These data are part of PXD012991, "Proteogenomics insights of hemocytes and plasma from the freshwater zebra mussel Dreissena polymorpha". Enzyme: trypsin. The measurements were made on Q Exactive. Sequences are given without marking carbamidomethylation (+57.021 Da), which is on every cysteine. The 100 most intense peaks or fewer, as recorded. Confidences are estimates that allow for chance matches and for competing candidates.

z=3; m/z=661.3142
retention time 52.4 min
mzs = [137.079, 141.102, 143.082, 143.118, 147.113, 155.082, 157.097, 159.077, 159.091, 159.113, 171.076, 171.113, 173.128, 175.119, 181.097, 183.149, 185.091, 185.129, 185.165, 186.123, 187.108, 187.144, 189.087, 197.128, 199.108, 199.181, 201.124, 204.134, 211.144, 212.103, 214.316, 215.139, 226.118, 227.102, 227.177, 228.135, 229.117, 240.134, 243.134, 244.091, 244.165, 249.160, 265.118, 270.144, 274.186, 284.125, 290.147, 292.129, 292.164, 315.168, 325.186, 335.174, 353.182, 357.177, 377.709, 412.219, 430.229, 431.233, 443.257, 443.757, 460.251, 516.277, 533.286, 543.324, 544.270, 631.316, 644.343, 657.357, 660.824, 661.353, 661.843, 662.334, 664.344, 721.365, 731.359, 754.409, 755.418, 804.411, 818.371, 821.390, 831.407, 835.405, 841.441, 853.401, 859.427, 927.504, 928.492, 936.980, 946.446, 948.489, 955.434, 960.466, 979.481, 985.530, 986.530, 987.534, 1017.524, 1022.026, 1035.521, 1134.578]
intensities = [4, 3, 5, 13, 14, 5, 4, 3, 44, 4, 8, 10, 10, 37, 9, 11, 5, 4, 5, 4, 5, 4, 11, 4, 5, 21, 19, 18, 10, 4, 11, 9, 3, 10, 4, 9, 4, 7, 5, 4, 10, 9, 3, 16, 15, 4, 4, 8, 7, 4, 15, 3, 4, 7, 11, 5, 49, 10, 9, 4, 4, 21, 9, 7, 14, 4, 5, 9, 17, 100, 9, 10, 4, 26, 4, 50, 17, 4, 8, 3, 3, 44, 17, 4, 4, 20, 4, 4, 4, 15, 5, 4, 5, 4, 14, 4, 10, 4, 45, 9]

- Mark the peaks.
  147.113 is y1 +K; 204.134 is y2 +G; 430.229 is y4 +PE; 544.270 is y5 +N; 657.357 is y6 +L; 754.409 is y7 +P; 377.709 is y7(2+); 841.441 is y8 +S; 292.164 is b2 +YK; 186.123 is y2-H2O; 187.108 is y2-NH3; 315.168 is y3-H2O; 412.219 is y4-H2O; 284.125 is int(PEG); 325.186 is int(PLN); 159.091 is W immonium; 431.233 is y4 13C; 755.418 is y7 13C

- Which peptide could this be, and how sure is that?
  {"YKYQEDQWSPLNPEGK": "almost certain"}

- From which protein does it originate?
  Uncharacterized protein (DPMN_123942, A0A9D4JS11), residues 592 to 607.